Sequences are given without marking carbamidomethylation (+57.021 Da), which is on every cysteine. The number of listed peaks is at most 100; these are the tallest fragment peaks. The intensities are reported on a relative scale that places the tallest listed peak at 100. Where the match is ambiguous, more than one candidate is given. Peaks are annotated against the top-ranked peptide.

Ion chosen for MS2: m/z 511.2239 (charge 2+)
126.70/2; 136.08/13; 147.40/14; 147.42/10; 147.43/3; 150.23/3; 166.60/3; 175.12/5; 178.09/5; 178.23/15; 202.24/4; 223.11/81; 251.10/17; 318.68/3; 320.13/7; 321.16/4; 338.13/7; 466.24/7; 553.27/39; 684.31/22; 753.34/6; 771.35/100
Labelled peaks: y(1) +R 175.12; y(4) +GAY 466.24; y(5) +S 553.27; y(6) +M 684.31; y(7) +S 771.35; b(2) +SY 251.10; b(3) +S 338.13; y(2)-NH3 321.16; y(7)-H2O 753.34; b(3)-H2O 320.13; a(2) 223.11; immonium Y 136.08
Best hit: SYSMSGAYR - firm
Modified residues: none; Chemical formula: C43H64N12O15S; Monoisotopic mass: 1020.4335 Da; Explained intensity: 83%; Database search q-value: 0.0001; Observed mass: 1020.433 Da

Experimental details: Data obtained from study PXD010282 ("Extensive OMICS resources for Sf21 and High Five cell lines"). Species listed for the study: Spodoptera frugiperda and Trichoplusia ni. Conditions of this sample: strain: High Five; material: cells; extract: tryptic peptides, high pH reversed-phase prefractionated; method: MaxQuant Andromeda peak list, HCD FTMS. The digest was prepared with trypsin. Fragments with a clear isotope pattern were recalculated as singly charged ions.